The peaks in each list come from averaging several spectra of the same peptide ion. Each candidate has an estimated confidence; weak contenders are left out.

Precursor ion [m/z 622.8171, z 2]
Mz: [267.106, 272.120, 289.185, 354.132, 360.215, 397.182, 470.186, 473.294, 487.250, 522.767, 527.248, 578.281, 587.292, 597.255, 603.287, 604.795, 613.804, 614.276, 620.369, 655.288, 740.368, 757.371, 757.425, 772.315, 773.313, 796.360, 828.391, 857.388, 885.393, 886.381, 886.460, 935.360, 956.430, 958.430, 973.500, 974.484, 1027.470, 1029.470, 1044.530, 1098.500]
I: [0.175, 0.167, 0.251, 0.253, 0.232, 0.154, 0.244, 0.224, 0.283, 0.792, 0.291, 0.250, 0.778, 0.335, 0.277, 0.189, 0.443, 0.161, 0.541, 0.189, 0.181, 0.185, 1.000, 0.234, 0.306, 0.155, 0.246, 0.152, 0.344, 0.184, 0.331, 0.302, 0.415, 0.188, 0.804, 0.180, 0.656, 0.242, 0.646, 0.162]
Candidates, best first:
#1 AEASEHFLAAAK, probability 99%
Modifications: none
Bond coverage: 11 of 11
Order taken from the database: none
Peaks accounted for:
267.106 → internal-EH
272.120 → b3+
289.185 → y3+
354.132 → internal-SEH
360.215 → y4+
470.186 → b5-H2O+
473.294 → y5+
487.250 → y9++
522.767 → y10++
527.248 → internal-EHFL
578.281 → y11-H2O++
587.292 → y11++
613.804 → precursor-H2O++
620.369 → y6+
757.425 → y7+
772.315 → b7+
885.393 → b8+
886.460 → y8+
956.430 → b9+
973.500 → y9+
1027.470 → b10+
1044.530 → y10+
1098.500 → b11+

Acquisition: Sample from Zea mays. Peptides were fragmented with CID.